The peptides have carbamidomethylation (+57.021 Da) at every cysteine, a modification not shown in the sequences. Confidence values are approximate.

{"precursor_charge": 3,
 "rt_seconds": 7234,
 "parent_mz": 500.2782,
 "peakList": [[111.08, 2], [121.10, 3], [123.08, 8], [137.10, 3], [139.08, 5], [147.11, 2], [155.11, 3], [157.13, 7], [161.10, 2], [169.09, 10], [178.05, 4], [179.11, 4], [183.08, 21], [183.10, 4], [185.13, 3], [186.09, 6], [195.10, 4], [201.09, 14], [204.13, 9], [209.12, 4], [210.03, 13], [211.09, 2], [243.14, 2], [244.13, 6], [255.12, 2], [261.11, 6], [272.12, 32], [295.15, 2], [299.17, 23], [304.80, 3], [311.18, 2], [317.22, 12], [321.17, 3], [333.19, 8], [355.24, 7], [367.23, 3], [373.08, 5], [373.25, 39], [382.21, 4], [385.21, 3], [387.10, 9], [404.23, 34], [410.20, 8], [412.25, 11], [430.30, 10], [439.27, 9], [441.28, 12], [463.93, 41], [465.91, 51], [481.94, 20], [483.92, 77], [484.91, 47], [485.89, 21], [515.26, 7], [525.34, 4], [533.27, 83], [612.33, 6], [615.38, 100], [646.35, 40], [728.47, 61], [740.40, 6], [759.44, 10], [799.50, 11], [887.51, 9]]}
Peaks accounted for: y3 (333.19), y4 (404.23), y5 (533.27), y6 (646.35), y7 (759.44), y8 (887.51), b2 (185.13), b6 (612.33), b7 (740.40), y5-H2O (515.26), a2 (157.13), internal EAA (272.12), internal QGI (299.17), internal IQL (355.24), internal LEAA (385.21), internal GIQL (412.25)
Likeliest peptide: ALEQGIQLLEAASR - 0.99
Formula: C64H111N19O22
Calculated mass: 1497.8151 Da
Error: -1.6 ppm
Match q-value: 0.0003
From protein: SAM domain-containing protein (CHLRE_10g419950v5, A0A2K3D937)
Position in protein: 377-390
Protein's organism: Chlamydomonas reinhardtii

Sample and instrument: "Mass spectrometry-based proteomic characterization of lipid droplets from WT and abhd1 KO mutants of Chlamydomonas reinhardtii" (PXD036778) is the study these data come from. Sample species: Chlamydomonas reinhardtii. Lipid droplets were isolated from nitrogen-starved Chlamydomonas reinhardtii wild type and two abhd1 insertional knockout mutants. Label-free proteomics compares the LD protein composition between the mutants and wild type, with three replicates each. The sample: material: isolated lipid droplets; treatment: nitrogen starvation; genotype: abhd1-1 knockout. Proteolysis was carried out with trypsin. The mass spectrometer was Q Exactive HF.